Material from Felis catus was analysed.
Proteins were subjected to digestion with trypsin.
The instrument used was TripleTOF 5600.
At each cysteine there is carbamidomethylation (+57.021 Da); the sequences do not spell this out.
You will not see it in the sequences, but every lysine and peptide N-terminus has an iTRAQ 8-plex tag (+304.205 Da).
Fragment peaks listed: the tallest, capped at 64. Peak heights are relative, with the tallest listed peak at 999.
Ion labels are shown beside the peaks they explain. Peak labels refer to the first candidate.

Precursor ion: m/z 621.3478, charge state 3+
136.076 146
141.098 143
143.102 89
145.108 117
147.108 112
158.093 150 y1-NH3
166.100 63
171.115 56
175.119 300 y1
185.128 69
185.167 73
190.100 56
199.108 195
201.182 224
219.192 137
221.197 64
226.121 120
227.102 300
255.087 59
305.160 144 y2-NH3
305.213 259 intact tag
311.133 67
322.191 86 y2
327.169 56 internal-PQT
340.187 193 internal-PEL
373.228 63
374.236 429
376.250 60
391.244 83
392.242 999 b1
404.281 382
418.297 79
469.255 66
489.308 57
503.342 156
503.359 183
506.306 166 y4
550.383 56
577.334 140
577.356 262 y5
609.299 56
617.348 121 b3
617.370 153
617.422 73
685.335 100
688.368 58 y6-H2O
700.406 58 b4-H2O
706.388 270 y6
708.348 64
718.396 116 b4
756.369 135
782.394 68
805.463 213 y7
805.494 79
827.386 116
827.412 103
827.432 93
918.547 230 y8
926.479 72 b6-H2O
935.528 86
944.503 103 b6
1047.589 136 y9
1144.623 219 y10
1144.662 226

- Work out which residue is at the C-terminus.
  R (arginine).

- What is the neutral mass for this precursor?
  M = (m/z − 1.00728) × 3 = 1861.022 Da.

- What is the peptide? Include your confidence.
  SPQTPELVEALAFR (0.99)

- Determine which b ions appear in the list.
  b1, b3, b4 and b6.

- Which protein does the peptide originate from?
  Family with sequence similarity 120A (FAM120A, A0ABI7WZ86), residues 649 to 662.